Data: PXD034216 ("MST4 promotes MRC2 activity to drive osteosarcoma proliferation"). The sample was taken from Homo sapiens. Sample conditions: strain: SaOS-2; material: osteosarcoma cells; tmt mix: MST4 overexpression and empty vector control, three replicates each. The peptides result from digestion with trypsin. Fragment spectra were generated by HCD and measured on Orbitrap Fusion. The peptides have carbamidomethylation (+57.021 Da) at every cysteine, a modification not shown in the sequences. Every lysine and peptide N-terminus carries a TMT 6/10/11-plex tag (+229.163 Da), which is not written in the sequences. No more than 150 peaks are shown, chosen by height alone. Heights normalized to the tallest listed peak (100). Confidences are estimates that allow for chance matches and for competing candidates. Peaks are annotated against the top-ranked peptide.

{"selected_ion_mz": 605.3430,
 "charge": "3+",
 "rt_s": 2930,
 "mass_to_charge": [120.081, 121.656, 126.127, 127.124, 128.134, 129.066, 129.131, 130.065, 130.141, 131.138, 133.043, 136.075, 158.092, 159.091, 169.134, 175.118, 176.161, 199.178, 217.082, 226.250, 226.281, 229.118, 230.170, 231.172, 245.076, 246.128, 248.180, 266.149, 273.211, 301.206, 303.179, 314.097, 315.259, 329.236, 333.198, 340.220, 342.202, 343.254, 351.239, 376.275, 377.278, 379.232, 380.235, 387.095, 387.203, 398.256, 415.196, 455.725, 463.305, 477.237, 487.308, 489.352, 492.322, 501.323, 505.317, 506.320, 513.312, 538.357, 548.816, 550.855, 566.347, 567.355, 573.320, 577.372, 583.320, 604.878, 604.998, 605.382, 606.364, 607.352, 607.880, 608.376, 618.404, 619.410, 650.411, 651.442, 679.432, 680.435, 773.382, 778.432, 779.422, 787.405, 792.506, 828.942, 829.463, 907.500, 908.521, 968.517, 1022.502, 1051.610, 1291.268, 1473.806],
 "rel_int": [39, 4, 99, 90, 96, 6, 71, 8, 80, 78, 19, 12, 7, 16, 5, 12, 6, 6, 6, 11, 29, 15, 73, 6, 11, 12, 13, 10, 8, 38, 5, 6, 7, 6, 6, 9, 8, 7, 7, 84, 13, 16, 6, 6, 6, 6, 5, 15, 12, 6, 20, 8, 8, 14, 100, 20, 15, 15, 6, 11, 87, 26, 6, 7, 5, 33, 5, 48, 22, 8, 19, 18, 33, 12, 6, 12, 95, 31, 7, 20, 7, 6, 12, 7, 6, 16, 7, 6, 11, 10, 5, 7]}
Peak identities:
505.317	y2
126.127	reporter
128.134	reporter
679.432	b5
127.124	reporter
566.347	b4
376.275	y1
130.141	reporter
131.138	reporter
230.170	intact tag
129.131	reporter
301.206	b1
618.404	y3
680.435	b5 M+1
567.355	b4 M+1
506.320	y2 M+1
487.308	y2-H2O
778.432	y4
133.043	immonium C(cam)
379.232	int. PPAL
538.357	a4
229.118	int. ID
377.278	y1 M+1
619.410	y3 M+1
1022.502	y6
245.076	int. DE
266.149	int. PPA
273.211	a1
342.202	int. LID
398.256	b2
231.172	intact tag M+1
380.235	int. PPAL M+1
217.082	int. DE-CO
Best hit: APPALIDECIEK
Confidence: confident
Molecular formula: C75[13C]8H138N16[15N]2O24S; Precursor mass error: +0.6 ppm; Matched intensity: 67%; Backbone bonds with an ion: 9 of 11; Organism: Homo sapiens; Observed mass: 1813.007 Da; Residues whose order the peaks leave open: P3-A4, D7-E8